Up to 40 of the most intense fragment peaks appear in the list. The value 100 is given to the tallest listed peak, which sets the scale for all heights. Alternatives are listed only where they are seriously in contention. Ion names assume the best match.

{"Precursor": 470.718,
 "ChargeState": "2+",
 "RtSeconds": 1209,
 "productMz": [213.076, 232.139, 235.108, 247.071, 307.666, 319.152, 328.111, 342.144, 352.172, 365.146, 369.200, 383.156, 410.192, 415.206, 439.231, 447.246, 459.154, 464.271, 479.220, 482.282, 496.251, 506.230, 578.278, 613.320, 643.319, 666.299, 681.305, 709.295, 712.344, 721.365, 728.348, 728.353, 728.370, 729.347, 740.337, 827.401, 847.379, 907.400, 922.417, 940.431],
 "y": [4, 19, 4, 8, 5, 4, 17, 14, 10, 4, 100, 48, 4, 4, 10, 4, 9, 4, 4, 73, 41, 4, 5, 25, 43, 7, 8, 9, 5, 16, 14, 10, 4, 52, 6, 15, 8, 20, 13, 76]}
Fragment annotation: 232.139 is y(2), 369.200 is y(3), 482.282 is y(4), 613.320 is y(5), 728.353 is y(6), 415.206 is y(7) 2+, 328.111 is b(3), 459.154 is b(4), 709.295 is b(6), 352.172 is y(3)-NH3, 464.271 is y(4)-H2O, 681.305 is a(6), 940.431 is prec
Best hit: [-17.0265]-QTDMLHGR
Reliability: almost certain
Formula: C38H61N13O13S
Share of listed intensity explained: 50%
Bonds covered: 6 of 7
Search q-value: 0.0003
Source protein: Phenylalanine-4-hydroxylase (phhA, Q9A7V7)
Species: Caulobacter vibrioides
Order not fixed by the main ion series: G7-R8
Probable co-eluting peptide: NPSFGTYR, 2+, precursor 471.23. Ions: 439.231 is y(3), 496.251 is y(4), 643.319 is y(5), 827.401 is y(7)

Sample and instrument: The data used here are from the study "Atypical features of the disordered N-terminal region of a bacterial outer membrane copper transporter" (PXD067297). Sample: Caulobacter vibrioides NA1000. The sample: strain: NA1000; medium: PYE. Proteolysis was carried out with trypsin. Instrument for these spectra: timsTOF Pro.